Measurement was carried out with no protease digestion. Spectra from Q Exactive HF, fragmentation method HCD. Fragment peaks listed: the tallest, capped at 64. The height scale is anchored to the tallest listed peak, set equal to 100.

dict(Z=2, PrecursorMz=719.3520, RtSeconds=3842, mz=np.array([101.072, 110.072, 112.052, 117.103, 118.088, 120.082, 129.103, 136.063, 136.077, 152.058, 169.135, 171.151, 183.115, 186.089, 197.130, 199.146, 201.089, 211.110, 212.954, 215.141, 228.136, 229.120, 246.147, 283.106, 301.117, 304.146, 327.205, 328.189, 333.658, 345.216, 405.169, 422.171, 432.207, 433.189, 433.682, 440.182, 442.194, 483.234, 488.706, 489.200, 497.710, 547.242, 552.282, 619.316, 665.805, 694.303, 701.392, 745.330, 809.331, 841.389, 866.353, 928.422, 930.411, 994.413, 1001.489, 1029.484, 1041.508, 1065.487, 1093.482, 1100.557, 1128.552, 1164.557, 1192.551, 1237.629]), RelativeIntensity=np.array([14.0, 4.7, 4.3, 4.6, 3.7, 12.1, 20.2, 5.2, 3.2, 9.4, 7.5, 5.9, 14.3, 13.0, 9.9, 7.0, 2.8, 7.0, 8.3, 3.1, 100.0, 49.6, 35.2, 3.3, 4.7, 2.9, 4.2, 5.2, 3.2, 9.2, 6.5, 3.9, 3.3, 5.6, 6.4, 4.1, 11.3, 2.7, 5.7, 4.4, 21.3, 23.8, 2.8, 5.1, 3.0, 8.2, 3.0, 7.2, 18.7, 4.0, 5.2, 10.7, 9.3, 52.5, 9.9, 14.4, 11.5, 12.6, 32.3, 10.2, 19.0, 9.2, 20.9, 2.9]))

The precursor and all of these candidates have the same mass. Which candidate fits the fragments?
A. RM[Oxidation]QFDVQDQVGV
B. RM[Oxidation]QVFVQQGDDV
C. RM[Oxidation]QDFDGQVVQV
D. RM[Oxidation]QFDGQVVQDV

Option C.

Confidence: 0.99
Ions assigned: 101.072 imm Q | 118.088 y1 | 120.082 imm F | 171.151 internal VV-CO | 186.089 internal GQ | 199.146 internal VV | 228.136 y2-H2O | 229.120 y2-NH3 | 246.147 y2 | 301.117 internal DGQ | 304.146 b2 | 327.205 y3-H2O | 328.189 y3-NH3 | 345.216 y3 | 405.169 b6^2 | 432.207 b3 | 433.682 b7^2 | 483.234 b4-CH4SO | 488.706 b8-H2O^2 | 489.200 b8-NH3^2 | 497.710 b8^2 | 694.303 b5 | 745.330 b6-CH4SO | 809.331 b6 | 866.353 b7 | 930.411 b8-CH4SO | 994.413 b8 | 1029.484 b9-CH4SO | 1065.487 a9 | 1093.482 b9 | 1128.552 b10-CH4SO | 1164.557 a10 | 1192.551 b10